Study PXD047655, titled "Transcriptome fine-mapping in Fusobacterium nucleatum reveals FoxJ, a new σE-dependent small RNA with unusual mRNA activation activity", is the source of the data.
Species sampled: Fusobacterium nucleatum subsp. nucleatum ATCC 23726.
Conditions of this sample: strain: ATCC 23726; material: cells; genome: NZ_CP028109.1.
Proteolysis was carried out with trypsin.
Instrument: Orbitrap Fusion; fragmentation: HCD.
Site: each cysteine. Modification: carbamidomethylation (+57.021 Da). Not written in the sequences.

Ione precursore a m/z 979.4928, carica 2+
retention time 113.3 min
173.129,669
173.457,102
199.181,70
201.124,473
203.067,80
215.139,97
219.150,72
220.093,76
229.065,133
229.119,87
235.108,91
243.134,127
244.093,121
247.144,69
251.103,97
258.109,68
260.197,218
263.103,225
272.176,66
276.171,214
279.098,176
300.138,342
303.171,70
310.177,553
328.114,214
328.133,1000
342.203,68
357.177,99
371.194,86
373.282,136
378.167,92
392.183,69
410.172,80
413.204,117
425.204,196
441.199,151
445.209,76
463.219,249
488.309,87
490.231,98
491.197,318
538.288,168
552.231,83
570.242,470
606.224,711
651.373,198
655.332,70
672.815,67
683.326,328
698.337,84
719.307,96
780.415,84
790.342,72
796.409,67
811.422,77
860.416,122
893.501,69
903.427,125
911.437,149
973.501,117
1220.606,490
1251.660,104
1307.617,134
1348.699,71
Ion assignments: 310.177 is y2 +YK, 425.204 is y3 +D, 538.288 is y4 +I, 651.373 is y5 +I, 780.415 is y6 +E, 893.501 is y7 +I, 1220.606 is y10 +PDD, 1348.699 is y11 +K, 201.124 is b2 +SI, 463.219 is b4 +FD, 1307.617 is b11, 445.209 is b4-H2O, 173.129 is a2, 328.114 is internal-PDD, 342.203 is internal-IID, 392.183 is internal-IDY, 410.172 is internal-FDF, 441.199 is internal-PDDI, 570.242 is internal-PDDIE, 683.326 is internal-PDDIEI
Leading candidate: SIFDFKPDDIEIIDYK
Posterior probability: 0.50
Next best: SIFDFKPDDIEILDYK (0.50)